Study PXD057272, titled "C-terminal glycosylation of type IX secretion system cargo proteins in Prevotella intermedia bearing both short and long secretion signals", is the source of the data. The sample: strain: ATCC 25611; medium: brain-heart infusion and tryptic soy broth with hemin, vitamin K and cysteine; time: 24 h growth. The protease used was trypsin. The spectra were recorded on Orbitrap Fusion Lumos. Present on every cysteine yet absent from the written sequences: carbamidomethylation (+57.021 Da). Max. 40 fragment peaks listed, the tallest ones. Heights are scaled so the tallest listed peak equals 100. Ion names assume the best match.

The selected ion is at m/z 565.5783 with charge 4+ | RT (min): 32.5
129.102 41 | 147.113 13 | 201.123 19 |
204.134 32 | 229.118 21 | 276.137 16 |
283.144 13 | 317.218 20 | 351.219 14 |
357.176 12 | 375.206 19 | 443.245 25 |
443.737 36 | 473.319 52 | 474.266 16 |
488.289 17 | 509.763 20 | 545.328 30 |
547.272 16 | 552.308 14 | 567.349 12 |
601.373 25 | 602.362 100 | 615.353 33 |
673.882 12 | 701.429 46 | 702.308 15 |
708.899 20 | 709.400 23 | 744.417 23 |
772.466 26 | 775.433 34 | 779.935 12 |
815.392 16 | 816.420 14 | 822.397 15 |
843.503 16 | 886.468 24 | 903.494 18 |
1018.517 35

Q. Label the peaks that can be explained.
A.
mz,ion
147.11,y1
473.32,y4
602.36,y5
701.43,y6
351.22,y6(2+)
772.47,y7
843.50,y8
615.35,y12(2+)
276.14,b2
375.21,b3
488.29,b4
601.37,b5
708.90,b13(2+)
744.42,b14(2+)
779.94,b15(2+)
129.10,y1-H2O
443.25,b8-NH3(2+)
201.12,int(VE-CO)
229.12,int(VE)
357.18,int(AVEG)
709.40,b13(2+) iso1

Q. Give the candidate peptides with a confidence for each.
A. M(+15.99)KVLIATEKPFAAAAVEGIRK (prob. 99%)

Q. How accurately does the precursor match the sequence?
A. Calc. m/z 565.5778, error +0.9 ppm.

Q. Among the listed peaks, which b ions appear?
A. b2, b3, b4, b5, b13, b14 and b15.

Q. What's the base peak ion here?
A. You are looking at y5 at m/z 602.362, which corresponds to the last 5 residues (EGIRK), charge 1+.